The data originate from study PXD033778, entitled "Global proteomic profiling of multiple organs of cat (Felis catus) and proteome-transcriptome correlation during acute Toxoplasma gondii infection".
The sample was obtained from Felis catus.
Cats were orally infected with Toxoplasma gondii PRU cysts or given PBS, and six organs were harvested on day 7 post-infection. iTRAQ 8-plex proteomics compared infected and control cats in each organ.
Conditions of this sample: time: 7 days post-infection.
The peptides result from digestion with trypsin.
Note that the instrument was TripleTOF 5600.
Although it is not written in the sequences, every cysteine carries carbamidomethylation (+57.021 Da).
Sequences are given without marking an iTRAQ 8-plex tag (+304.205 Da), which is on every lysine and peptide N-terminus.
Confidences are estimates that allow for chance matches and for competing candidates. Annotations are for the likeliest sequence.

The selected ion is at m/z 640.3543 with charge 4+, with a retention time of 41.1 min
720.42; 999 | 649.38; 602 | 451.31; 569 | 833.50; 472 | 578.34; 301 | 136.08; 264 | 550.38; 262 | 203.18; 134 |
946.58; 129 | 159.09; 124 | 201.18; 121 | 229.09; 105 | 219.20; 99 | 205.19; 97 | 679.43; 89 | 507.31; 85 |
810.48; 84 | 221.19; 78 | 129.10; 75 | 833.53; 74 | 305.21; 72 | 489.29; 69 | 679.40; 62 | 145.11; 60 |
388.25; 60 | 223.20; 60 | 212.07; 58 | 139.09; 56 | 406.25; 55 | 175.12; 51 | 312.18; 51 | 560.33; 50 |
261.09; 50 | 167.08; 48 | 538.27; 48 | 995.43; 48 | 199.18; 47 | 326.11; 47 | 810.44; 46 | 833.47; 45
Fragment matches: 451.31: y1, 550.38: y2, 679.43: y3, 810.48: y4, 406.25: b1, 507.31: b2, 578.34: b3, 649.38: b4, 720.42: b5, 833.50: b6, 946.58: b7, 560.33: b3-H2O, 229.09: internal NN, 261.09: internal ME, 136.08: Y immonium, 305.21: cleaved tag
ID: TTAAAIILNNNPSYMEVK
Confidence: 99%
Precursor mass error: -6.0 ppm
Explained intensity: 72%
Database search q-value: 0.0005
Species: Felis catus
Stretches of unproven order: L8-Y14